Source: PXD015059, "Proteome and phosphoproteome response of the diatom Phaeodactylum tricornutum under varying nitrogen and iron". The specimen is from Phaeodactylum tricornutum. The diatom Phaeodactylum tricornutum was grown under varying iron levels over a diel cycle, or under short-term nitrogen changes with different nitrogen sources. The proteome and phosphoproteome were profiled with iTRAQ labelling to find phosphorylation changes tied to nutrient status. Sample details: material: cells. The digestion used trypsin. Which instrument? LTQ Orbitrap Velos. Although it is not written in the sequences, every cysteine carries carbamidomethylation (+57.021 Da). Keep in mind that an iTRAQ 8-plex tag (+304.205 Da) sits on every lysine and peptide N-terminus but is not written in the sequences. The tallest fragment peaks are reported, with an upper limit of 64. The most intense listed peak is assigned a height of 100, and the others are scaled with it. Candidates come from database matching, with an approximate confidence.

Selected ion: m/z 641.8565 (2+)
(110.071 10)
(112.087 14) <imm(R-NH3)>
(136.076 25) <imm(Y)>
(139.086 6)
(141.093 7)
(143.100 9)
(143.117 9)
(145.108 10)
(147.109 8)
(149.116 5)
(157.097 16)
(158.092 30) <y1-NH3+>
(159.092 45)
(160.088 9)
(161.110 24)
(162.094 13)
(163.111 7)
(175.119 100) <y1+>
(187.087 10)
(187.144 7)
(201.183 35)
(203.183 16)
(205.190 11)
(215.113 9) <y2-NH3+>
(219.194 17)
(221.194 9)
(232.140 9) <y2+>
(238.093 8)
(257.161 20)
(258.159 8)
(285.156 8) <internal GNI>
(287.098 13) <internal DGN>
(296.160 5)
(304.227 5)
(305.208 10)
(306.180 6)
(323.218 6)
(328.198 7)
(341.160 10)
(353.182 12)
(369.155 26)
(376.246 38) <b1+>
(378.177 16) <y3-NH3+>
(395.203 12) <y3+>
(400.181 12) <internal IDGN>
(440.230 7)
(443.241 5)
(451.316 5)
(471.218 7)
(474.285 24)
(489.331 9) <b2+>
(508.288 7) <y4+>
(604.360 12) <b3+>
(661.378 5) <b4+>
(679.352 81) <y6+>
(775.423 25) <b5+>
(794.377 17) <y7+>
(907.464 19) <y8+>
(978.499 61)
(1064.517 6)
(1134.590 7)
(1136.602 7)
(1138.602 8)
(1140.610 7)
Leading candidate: AIDGNIYGR
Reliability: near certain
PTMs: only the fixed ones
Formula: C49[13C]7H91N16[15N]O17
Mass error: +0.0 ppm
Share of listed intensity explained: 45%
From protein: PARP-type domain-containing protein (PHATR_46698, B5Y3H9)
Residues: 183-191
Measured neutral mass: 1281.698 Da
Residues the ladder does not order: none